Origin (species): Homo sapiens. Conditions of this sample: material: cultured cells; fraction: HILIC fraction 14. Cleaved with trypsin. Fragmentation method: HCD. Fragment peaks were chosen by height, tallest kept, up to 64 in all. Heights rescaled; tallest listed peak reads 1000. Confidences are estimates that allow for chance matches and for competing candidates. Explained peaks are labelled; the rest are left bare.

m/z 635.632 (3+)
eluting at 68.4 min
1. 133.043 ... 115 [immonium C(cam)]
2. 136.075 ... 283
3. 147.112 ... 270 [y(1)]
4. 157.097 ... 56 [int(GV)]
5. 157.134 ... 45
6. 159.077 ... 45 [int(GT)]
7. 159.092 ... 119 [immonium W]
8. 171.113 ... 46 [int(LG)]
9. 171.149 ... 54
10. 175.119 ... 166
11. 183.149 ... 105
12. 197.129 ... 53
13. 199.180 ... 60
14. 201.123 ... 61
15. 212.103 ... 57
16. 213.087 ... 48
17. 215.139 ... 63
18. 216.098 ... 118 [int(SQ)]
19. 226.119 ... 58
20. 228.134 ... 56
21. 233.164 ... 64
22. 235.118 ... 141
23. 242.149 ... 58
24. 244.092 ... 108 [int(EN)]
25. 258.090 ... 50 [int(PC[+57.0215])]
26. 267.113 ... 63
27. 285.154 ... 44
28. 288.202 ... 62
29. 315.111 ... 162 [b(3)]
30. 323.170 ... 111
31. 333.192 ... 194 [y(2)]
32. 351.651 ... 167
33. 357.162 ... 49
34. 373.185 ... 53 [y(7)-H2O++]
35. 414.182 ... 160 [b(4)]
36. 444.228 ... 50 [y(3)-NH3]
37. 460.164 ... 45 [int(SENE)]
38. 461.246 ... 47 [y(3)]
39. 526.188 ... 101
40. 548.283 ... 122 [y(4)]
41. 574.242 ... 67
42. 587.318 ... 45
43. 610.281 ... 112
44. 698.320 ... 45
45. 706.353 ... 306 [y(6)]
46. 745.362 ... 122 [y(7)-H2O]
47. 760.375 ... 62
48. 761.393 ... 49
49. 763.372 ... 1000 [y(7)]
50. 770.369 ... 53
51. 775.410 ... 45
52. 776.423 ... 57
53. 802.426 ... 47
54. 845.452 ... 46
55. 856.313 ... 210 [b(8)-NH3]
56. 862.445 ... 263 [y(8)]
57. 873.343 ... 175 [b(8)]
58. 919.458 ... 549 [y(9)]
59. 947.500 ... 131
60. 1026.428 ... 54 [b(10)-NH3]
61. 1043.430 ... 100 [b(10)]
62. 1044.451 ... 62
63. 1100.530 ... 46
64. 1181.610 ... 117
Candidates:
1. GPC[+57.0215]VSENELGVGGTSQWK (firm)
Modifications: carbamidomethylation on C3
Matched intensity: 61%
Bonds covered: 11 of 17
Protein: Protein transport protein Sec23B (SEC23B, Q15437)
Organism: Homo sapiens
Residues the ladder does not order: G1-C3, S5-E8, G13-T14